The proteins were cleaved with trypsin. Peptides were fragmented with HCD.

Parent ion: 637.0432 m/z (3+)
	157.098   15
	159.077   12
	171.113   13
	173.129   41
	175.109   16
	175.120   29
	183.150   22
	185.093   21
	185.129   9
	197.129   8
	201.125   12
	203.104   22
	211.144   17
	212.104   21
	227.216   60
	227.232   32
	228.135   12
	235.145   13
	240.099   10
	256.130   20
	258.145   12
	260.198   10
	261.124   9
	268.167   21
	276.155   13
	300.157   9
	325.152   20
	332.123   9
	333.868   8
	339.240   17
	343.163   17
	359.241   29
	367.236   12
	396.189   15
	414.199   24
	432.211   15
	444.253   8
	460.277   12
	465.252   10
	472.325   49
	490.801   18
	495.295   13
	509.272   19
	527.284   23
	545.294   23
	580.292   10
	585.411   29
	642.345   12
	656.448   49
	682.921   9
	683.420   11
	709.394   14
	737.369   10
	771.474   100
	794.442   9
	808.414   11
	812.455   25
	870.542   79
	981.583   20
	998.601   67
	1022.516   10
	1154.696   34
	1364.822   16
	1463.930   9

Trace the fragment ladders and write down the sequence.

With m/z 637.0432 and charge 3+, the precursor has a neutral mass of 1908.108 Da.

Series: y; read from: C-terminus; start: water plus a proton (19.018):
y1 175.120: +156.102 = R
y3 359.241: +184.121 = a gap, perhaps A + L/I
y4 472.325: +113.084 = L/I
y5 585.411: +113.086 = L/I
y6 656.448: +71.037 = A
y7 771.474: +115.026 = D
y8 870.542: +99.068 = V
y9 998.601: +128.059 = Q
y(n) 1154.696: +156.095 = a gap, perhaps R, or G + V
y(n) 1364.822: +210.126 = a gap, perhaps L/I + P
Last y ion to whole peptide (MH+): 544.29 = a gap (residues unknown)

b ladder (N-terminus first), start = proton (1.007):
b2 203.104: +202.097 = a gap, perhaps A + M, or C + V, or T + T
b(n) 432.211: +229.107 = a gap, perhaps Q + T
b(n) 545.294: +113.083 = L/I
b(n) 642.345: +97.051 = P
b(n) 812.455: +170.110 = a gap, perhaps A + V, or G + L/I

Across the two ladders, b 642.345 to the complement of y 1154.696: 113.08 = L/I
Across the two ladders, b 812.455 to the complement of y 1154.696: 57.03 = G
Across the two ladders, b 812.455 to the complement of y 998.601: 99.07 = V

Reading, N- to C-terminus: [202.097 Da][229.107 Da]LPLGVQVDALL[184.121 Da]R (unresolved stretches are given as masses). I and L are not distinguished.

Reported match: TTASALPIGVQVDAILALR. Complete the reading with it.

Gap 202.097 -> TT (202.095)
Gap 229.107 -> ASA (229.106)
Gap 184.121 -> AL (184.121)
Its calculated mass is 1908.104 Da, and the precursor gives 1908.108.

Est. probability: 99%
Fragment matches: 175.120 y1, 359.241 y3, 472.325 y4, 585.411 y5, 656.448 y6, 771.474 y7, 870.542 y8, 998.601 y9, 1154.696 y11, 1364.822 y13, 682.921 y13²⁺, 203.104 b2, 432.211 b5, 545.294 b6, 642.345 b7, 812.455 b9, 981.583 y9-NH3, 490.801 y9-H2O²⁺, 185.093 b2-H2O, 256.130 b3-H2O, 343.163 b4-H2O, 414.199 b5-H2O, 527.284 b6-H2O, 794.442 b9-H2O, 175.109 a2, 157.098 int GV, 159.077 int AS, 171.113 int IG, 183.150 int LP-CO, 185.129 int AL, 211.144 int LP, 228.135 int VQ, 268.167 int PIG, 300.157 int DAI, 367.236 int PIGV, 495.295 int PIGVQ, 683.420 y13²⁺ 13C